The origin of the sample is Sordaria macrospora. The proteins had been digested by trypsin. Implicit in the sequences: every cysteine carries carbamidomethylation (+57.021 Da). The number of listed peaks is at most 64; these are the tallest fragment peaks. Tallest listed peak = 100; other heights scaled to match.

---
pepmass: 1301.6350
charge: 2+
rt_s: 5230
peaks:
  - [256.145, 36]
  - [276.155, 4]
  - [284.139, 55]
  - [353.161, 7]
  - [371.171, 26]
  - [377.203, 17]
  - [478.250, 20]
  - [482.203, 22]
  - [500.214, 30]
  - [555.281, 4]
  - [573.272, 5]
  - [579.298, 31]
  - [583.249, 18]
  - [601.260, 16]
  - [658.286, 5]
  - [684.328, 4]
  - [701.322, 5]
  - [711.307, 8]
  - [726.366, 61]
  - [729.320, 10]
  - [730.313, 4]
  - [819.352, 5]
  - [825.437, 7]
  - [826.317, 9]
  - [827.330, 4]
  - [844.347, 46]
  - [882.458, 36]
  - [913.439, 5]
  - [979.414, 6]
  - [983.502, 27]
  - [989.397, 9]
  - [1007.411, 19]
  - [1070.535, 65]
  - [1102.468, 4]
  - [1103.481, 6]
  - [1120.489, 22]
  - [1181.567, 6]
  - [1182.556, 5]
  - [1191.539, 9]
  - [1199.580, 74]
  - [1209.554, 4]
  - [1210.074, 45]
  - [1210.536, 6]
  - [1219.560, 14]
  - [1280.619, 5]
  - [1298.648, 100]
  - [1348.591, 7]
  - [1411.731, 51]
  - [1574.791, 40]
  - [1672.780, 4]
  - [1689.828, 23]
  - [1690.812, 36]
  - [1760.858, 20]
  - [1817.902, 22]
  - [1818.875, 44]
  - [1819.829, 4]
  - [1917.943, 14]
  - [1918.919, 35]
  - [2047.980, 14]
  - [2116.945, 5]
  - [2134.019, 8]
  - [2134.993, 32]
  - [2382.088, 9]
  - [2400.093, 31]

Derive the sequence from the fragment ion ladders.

The precursor appears at m/z 1301.6350 with charge 2+; its neutral mass is 2601.255 Da.

y series, read from the C-terminus, starting from water plus a proton (19.018):
y2 276.155: +257.137 = a gap consistent with E + K, or R + T
y3 377.203: +101.048 = T
y4 478.250: +101.047 = T
y5 579.298: +101.048 = T
y6 726.366: +147.068 = F
y7 825.437: +99.071 = V
y8 882.458: +57.021 = G
y9 983.502: +101.044 = T
y10 1070.535: +87.033 = S
y11 1199.580: +129.045 = E
y12 1298.648: +99.068 = V
y13 1411.731: +113.083 = L/I
y14 1574.791: +163.060 = Y
y15 1689.828: +115.037 = D
y16 1760.858: +71.030 = A
y18 1918.919: +158.061 = a gap consistent with A + S, or G + T
y19 2047.980: +129.061 = E
y20 2134.993: +87.013 = S
What is left from the last y ion to MH+: 467.27 = an unread stretch

b ladder as read from the N-terminus, with a proton (1.007) as the base:
b? 684.328: +683.321 = an unread stretch
b? 913.439: +229.111 = a gap consistent with Q + T
b? 1191.539: +278.100 = a gap consistent with D + Y, or F + M

Reading, N- to C-terminus: [467.27 Da]SE[158.061 Da]ADYLVESTGVFTTT[257.137 Da] (unresolved stretches are given as masses). L is written for L/I.

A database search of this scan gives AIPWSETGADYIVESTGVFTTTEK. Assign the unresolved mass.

The gap of 467.27 is AIPW, calculated 467.253.
The gap of 158.061 is TG, calculated 158.069.
The gap of 257.137 is EK, calculated 257.138.
Total: 2601.249 Da calculated, 2601.255 Da from the precursor.

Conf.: almost certain
Ion assignments: 256.145: internal PW-CO | 276.155: y2 | 284.139: internal PW | 353.161: internal PWS-H2O | 371.171: internal PWS | 377.203: y3 | 478.250: y4 | 500.214: internal PWSE | 579.298: y5 | 601.260: internal PWSET | 658.286: internal PWSETG | 684.328: b6 | 726.366: y6 | 825.437: y7 | 882.458: y8 | 913.439: b9 | 983.502: y9 | 1070.535: y10 | 1181.567: y11-H2O | 1182.556: y11-NH3 | 1191.539: b11 | 1199.580: y11 | 1298.648: y12 | 1411.731: y13 | 1574.791: y14 | 1672.780: y15-NH3 | 1689.828: y15 | 1760.858: y16 | 1918.919: y18 | 2047.980: y19 | 2134.993: y20